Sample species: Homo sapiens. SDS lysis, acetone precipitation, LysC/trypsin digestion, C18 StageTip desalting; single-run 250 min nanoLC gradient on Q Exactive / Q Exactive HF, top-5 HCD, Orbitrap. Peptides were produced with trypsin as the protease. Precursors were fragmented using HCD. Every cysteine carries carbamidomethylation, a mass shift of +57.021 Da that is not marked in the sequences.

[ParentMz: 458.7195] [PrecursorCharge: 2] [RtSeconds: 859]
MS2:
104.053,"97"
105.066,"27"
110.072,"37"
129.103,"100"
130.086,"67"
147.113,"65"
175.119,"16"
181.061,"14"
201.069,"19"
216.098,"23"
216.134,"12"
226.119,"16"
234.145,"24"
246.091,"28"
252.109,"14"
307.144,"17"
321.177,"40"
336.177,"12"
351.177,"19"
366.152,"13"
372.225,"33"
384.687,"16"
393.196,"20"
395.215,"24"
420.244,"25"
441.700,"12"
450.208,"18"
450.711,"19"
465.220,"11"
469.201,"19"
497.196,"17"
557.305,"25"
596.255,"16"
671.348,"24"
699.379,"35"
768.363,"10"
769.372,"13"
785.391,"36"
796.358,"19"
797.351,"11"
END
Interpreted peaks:
104.053,imm. M
110.072,imm. H
129.103,y_1-H2O
130.086,y_1-NH3
147.113,y_1
216.134,y_2-H2O
234.145,y_2
246.091,b_2
252.109,internal NH
321.177,y_3
336.177,y_6 2+
351.177,internal NHV
366.152,internal NNH
384.687,y_7-NH3 2+
393.196,y_7 2+
420.244,y_4
450.208,precursor-NH3 2+
450.711,precursor-NH3 2+ iso1
465.220,internal NNHV
469.201,a_4
497.196,b_4
557.305,y_5
671.348,y_6
768.363,y_7-NH3
785.391,y_7
Rank 1: MNNHVSSK (prob. 0.99)
PTMs: none; Elemental formula: C36H61N13O13S; Matched intensity: 72%; Protein's organism: Homo sapiens; Measured neutral mass: 915.424 Da